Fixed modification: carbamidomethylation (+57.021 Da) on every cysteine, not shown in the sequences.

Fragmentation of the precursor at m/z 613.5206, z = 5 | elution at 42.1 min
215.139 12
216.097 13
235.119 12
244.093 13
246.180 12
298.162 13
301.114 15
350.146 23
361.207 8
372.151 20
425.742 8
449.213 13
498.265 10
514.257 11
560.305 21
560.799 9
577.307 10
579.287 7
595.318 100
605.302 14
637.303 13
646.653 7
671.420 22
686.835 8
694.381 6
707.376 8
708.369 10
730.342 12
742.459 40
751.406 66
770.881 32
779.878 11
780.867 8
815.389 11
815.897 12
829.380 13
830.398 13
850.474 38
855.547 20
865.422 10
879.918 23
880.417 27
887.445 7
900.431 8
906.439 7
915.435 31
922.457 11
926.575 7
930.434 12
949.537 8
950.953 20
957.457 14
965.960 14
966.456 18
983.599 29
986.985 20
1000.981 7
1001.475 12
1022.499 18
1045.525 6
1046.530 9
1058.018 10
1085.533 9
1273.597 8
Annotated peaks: 595.318 is y5, 751.406 is y7, 850.474 is y8, 770.881 is b14-18^2, 350.146 is int PHD, 986.985 is b18^2, 1022.499 is b19^2, 449.213 is int VPHD, 298.162 is y5^2, 215.139 is b2, 246.180 is y2, 922.457 is b17^2, 577.307 is y5-18, 1058.018 is b20^2, 498.265 is y4, 361.207 is y3, 949.537 is y9, 425.742 is y8^2, 694.381 is y6
Peptide candidates:
- LTTAEIEHALVQHDDVAEAAVVGVPHDVK 0.90
Mods: none; Precursor mass error: -0.2 ppm; Intensity explained: 40%; Organism: Toxoplasma gondii; Neutral mass: 3062.567 Da; Residues whose order the peaks leave open: L1-T2, T3-A17, V28-K29

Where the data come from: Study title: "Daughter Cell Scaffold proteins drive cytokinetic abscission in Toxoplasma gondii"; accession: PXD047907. Material from Toxoplasma gondii GT1 was analysed. The digestion used trypsin. Which instrument? Q Exactive.